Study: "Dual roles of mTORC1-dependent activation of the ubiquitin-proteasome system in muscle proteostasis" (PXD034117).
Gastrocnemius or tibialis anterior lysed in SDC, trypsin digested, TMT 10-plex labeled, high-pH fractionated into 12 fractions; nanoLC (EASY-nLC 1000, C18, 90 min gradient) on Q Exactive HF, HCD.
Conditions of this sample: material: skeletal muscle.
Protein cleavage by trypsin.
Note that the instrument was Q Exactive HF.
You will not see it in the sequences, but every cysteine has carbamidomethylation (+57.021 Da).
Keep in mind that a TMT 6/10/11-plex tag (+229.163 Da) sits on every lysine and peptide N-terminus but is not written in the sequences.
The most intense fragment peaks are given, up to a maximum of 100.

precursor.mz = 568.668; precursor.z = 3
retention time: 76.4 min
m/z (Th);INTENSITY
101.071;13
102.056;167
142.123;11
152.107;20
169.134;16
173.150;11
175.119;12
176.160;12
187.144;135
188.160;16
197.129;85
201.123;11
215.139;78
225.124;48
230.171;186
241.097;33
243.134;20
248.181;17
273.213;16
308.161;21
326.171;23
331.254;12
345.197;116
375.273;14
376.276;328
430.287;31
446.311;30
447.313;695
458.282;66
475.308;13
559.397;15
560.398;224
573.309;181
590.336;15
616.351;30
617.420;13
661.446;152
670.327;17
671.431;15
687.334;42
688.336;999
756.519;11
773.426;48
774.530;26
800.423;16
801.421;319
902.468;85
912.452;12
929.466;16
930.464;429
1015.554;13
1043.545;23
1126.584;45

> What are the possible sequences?
DIDDLELTLAK (confidence 99%)

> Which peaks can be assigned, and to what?
102.056 → imm(E)
187.144 → int(LT-CO)
197.129 → int(LT-H2O)
215.139 → int(LT)
225.124 → int(LE-H2O)
230.171 → tag ion
243.134 → int(LE)
345.197 → b1
376.276 → y1
430.287 → a2
447.313 → y2
458.282 → b2
560.398 → y3
573.309 → b3
661.446 → y4
670.327 → b4-H2O
688.336 → b4
756.519 → y5-H2O
773.426 → a5
774.530 → y5
801.421 → b5
902.468 → a6
912.452 → b6-H2O
930.464 → b6
1015.554 → a7
1043.545 → b7
1126.584 → b8-H2O

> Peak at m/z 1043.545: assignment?
m/z 1043.545 is assigned as b7, that is, the first 7 residues (DIDDLEL), charge 1+.